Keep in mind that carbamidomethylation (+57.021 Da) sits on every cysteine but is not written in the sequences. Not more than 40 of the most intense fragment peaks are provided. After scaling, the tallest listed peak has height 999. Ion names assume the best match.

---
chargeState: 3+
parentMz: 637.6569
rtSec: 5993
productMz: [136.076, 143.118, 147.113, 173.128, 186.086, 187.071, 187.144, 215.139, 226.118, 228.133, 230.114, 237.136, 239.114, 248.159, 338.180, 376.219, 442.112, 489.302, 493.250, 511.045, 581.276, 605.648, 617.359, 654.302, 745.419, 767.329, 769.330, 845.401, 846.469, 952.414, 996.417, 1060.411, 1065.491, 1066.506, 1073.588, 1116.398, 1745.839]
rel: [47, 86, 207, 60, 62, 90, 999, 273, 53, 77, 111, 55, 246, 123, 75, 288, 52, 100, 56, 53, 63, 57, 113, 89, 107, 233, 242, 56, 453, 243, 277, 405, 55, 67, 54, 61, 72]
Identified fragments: 147.113 [y1], 248.159 [y2], 376.219 [y4], 489.302 [y5], 617.359 [y6], 745.419 [y7], 846.469 [y8], 1073.588 [y11], 239.114 [b2], 338.180 [b3], 581.276 [b5], 767.329 [b7], 952.414 [b10], 1065.491 [b11], 186.086 [int. AGG], 187.071 [int. GE], 187.144 [int. IT-CO], 215.139 [int. IT], 228.133 [int. VQ], 230.114 [int. TQ]
Plausible peptides:
1) THVQDGEAGGITQQIGATK (99%)
PTMs: none
Precursor error: -0.3 ppm
Matched intensity: 69%
Source protein: Eukaryotic translation initiation factor 5B (TRIADDRAFT_61546, B3SBA5)
Protein positions: 632-650
Stretches of unproven order: T1-H2, Q4-D5, G6-E7, G16-A17

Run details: Sampled organism(s): Trichoplax sp. H2. Sample conditions: material: whole animals. The proteins underwent trypsin digestion. Note that the data were acquired on Q Exactive with HCD fragmentation.